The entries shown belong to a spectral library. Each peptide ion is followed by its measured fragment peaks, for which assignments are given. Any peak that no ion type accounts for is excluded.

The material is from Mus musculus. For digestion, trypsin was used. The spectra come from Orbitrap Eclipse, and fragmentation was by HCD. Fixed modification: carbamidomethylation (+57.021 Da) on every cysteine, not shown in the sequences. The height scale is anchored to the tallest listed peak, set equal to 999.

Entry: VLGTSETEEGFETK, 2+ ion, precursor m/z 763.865
- 129.102 = 876 <y(1)-H2O>
- 147.112 = 297 <y(1)>
- 185.165 = 999 <a(2)>
- 213.160 = 324 <b(2)>
- 270.180 = 180 <b(3)>
- 581.299 = 417 <y(5)>
- 710.336 = 315 <y(6)>
- 940.422 = 292 <y(8)>
- 1069.469 = 159 <y(9)>
- 1156.503 = 253 <y(10)>
- 1314.575 = 504 <y(12)>
Confidence: 0.99

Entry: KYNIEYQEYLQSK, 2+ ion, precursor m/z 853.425
- 129.102 = 999 <y(1)-H2O>
- 130.086 = 129 <y(1)-NH3>
- 136.075 = 434 <Y immonium>
- 147.112 = 183 <y(1)>
- 216.133 = 121 <y(2)-H2O>
- 234.144 = 338 <y(2)>
- 344.195 = 150 <y(3)-H2O>
- 345.177 = 184 <y(3)-NH3>
- 362.202 = 192 <y(3)>
- 389.182 = 174 <b(3)-NH3>
- 406.207 = 117 <b(3)>
- 421.173 = 163 <int. EYQ>
- 475.289 = 135 <y(4)>
- 648.331 = 154 <b(5)>
- 767.394 = 155 <y(6)>
- 783.408 = 116 <a(6)>
- 811.398 = 130 <b(6)>
- 939.455 = 164 <b(7)>
- 1058.515 = 196 <y(8)>
- 1068.500 = 275 <b(8)>
- 1187.569 = 221 <y(9)>
- 1231.577 = 159 <b(9)>
Confidence: 0.99

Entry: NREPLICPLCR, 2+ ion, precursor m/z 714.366
- 158.093 = 263 <y(1)-NH3>
- 175.119 = 999 <y(1)>
- 254.124 = 766 <b(2)-NH3>
- 271.151 = 371 <b(2)>
- 318.123 = 311 <y(2)-NH3>
- 372.203 = 653 <a(3)>
- 400.198 = 394 <b(3)>
- 528.259 = 307 <y(4)-NH3>
- 545.286 = 348 <y(4)>
- 688.295 = 253 <y(5)-NH3>
- 705.318 = 432 <y(5)>
- 723.415 = 277 <b(6)>
- 818.393 = 282 <y(6)>
- 883.444 = 378 <b(7)>
- 1028.536 = 902 <y(8)>
Confidence: 0.99

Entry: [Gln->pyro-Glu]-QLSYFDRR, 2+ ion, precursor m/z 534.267
- 84.044 = 60 <a(1)>
- 86.096 = 337 <L/I immonium>
- 112.087 = 170 <R-NH3 immonium>
- 120.081 = 149 <F immonium>
- 136.076 = 999 <Y immonium>
- 173.128 = 55 <int. LS-CO>
- 175.119 = 569 <y(1)>
- 197.128 = 338 <a(2)>
- 201.124 = 49 <int. LS>
- 223.108 = 341 <int. SY-CO>
- 225.123 = 94 <b(2)>
- 251.102 = 91 <int. SY>
- 297.162 = 88 <y(4)++>
- 312.156 = 181 <b(3)>
- 313.210 = 73 <y(2)-H2O>
- 314.194 = 179 <y(2)-NH3>
- 331.220 = 528 <y(2)>
- 370.180 = 128 <y(5)-NH3++>
- 378.693 = 165 <y(5)++>
- 413.695 = 72 <y(6)-NH3++>
- 422.209 = 200 <y(6)++>
- 426.166 = 84 <int. YFD>
- 429.218 = 488 <y(3)-NH3>
- 447.223 = 191 <a(4)>
- 457.209 = 200 <b(4)-H2O>
- 475.220 = 167 <b(4)>
- 525.262 = 542 <parent-H2O++>
- 575.305 = 45 <y(4)-H2O>
- 576.288 = 920 <y(4)-NH3>
- 622.291 = 49 <b(5)>
- 739.351 = 241 <y(5)-NH3>
- 826.381 = 210 <y(6)-NH3>
- 865.416 = 53 <a(7)>
- 893.410 = 126 <b(7)>
Confidence: 0.99